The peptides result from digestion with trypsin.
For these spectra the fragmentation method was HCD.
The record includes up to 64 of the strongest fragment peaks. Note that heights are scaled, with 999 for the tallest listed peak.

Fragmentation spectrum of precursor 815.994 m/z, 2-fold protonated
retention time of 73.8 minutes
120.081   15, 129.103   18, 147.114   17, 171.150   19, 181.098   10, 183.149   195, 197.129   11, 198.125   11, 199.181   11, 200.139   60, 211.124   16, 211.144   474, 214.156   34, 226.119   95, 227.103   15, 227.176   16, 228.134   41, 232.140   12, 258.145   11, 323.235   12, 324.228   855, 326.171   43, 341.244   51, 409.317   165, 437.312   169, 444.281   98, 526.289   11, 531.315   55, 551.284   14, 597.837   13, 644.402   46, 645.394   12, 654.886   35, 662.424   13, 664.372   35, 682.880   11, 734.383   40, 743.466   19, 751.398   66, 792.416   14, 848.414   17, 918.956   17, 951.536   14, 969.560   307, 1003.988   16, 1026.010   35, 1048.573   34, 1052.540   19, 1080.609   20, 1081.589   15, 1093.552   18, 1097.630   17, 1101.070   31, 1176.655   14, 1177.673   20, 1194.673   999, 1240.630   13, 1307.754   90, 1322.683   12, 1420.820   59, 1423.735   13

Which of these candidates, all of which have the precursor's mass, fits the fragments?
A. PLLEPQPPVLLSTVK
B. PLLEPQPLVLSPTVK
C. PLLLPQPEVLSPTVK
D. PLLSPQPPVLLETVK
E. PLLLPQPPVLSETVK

(C)
b and y ion matches: 5 for A, 9 for B, 14 for C, 5 for D and 11 for E.

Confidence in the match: firm
Fragment matches: 147.114 y1; 444.281 y4; 531.315 y5; 644.402 y6; 743.466 y7; 969.560 y9; 1097.630 y10; 1194.673 y11; 597.837 y11 2+; 1307.754 y12; 211.144 b2; 324.228 b3; 437.312 b4; 662.424 b6; 129.103 y1-H2O; 1176.655 y11-H2O; 645.394 b6-NH3; 183.149 a2; 409.317 a4; 198.125 int. PQ-CO; 199.181 int. LL-CO; 226.119 int. PQ; 227.103 int. PE; 227.176 int. LL; 326.171 int. PEV; 526.289 int. PEVLS; 551.284 int. PQPEV